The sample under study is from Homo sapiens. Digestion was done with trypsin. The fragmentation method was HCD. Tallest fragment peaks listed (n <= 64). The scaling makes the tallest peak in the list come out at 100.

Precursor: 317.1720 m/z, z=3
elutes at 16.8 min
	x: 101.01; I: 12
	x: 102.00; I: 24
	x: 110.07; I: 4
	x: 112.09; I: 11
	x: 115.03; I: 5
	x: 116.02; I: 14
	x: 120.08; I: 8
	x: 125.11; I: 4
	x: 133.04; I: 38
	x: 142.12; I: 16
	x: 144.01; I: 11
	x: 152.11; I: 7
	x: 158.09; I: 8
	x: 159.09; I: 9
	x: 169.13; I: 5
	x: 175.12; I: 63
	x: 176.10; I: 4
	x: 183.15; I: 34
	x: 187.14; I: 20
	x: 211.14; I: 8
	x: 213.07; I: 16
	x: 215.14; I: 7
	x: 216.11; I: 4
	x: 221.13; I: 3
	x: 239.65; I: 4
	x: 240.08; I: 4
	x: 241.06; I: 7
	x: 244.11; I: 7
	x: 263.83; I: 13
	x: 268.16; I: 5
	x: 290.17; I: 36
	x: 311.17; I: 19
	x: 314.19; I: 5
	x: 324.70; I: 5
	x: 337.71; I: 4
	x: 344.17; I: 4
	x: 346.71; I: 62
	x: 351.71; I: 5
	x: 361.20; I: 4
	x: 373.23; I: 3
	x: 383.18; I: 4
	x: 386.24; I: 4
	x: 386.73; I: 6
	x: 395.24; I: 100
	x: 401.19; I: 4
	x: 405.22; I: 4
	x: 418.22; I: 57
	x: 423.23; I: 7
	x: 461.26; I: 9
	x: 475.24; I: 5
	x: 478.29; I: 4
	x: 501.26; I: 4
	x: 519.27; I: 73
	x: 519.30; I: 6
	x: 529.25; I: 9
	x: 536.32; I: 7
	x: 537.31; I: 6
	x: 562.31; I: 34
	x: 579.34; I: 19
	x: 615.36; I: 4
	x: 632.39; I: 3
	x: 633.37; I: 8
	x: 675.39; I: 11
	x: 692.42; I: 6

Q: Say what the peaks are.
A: y1 +R (175.12), y3 +FR (478.29), y3^2 (239.65), y4 +T (579.34), y4^2 (290.17), y5 +I (692.42), y5^2 (346.71), y6^2 +P (395.24), y6^3 (263.83), y1-17 (158.09), y2-17 (314.19), y3-17 (461.26), y4-17 (562.31), y5-17 (675.39), y5-18^2 (337.71), y6-18^2 (386.24), y6-17^2 (386.73), b2-18 (240.08), a1 (133.04), precursor-18^3 (311.17), internal PI-28 (183.15), internal IT-28 (187.14), internal PI (211.14), internal IT (215.14), internal TFR (405.22), internal PITFR (615.36), R-17 immonium (112.09), F immonium (120.08)

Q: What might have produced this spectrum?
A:
* C(cam)PITFRR - 0.99